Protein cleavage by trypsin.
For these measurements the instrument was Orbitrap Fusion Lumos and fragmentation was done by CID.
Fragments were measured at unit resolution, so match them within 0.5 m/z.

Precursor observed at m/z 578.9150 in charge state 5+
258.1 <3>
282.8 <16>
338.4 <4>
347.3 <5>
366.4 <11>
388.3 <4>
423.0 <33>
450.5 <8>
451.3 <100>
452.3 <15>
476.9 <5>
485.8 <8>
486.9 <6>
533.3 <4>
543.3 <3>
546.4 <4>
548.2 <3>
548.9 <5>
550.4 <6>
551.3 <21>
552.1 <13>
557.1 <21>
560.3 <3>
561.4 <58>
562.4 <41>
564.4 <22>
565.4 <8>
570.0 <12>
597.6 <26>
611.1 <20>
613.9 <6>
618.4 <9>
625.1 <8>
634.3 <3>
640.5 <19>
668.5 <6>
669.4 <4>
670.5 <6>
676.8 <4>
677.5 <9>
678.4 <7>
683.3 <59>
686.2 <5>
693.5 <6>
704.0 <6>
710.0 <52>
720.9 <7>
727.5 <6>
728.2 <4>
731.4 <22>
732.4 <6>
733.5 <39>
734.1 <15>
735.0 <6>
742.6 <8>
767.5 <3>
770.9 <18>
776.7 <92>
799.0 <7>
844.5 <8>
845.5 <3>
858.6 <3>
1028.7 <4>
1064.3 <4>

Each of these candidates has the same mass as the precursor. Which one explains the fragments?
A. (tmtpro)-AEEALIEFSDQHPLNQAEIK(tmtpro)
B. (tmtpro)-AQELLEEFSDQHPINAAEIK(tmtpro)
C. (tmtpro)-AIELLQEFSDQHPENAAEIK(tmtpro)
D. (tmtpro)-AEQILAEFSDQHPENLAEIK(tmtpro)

C fits best.

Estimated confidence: firm
Matched peaks: [(282.8, "y2²⁺"), (366.4, "b4²⁺"), (423.0, "b5²⁺"), (451.3, "y1"), (452.3, "y1 iso1"), (546.4, "y2-H2O"), (551.3, "b7²⁺"), (564.4, "y2"), (565.4, "y2 iso1"), (597.6, "y13³⁺"), (618.4, "b3"), (625.1, "b8²⁺"), (640.5, "y14³⁺"), (683.3, "y15³⁺"), (693.5, "y3"), (731.4, "b4"), (732.4, "b4 iso1"), (844.5, "b5"), (845.5, "b5 iso1"), (858.6, "b12²⁺"), (1028.7, "b15²⁺"), (1064.3, "b16²⁺")]